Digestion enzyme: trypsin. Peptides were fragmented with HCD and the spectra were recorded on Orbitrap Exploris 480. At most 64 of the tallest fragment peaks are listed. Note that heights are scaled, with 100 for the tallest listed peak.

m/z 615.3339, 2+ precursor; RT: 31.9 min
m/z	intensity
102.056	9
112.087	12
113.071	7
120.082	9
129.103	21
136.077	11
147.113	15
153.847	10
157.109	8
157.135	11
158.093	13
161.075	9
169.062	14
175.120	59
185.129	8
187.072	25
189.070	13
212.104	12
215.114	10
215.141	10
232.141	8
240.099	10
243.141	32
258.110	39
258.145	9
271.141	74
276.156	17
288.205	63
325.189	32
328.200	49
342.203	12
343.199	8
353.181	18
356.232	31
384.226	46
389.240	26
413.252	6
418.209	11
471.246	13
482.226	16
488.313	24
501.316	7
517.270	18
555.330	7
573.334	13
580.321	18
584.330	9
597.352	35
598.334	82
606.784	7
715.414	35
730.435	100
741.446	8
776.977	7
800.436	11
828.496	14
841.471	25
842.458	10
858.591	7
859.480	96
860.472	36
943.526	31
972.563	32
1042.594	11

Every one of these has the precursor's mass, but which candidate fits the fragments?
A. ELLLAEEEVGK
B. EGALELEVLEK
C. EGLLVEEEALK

Choice B (EGALELEVLEK).

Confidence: probable, 90%
Peak assignments: y1 +K at 147.11, y2 +E at 276.16, y3 +L at 389.24, y4 +V at 488.31, y6 +LE at 730.44, y7 +E at 859.48, y8 +L at 972.56, b2 +EG at 187.07, b3 +A at 258.11, y1-H2O at 129.10, y2-H2O at 258.15, y7-H2O at 841.47, y7-NH3 at 842.46, b2-H2O at 169.06, b3-H2O at 240.10, b4-H2O at 353.18, b5-H2O at 482.23, a1 at 102.06, internal LEV at 342.20, internal ELEV at 471.25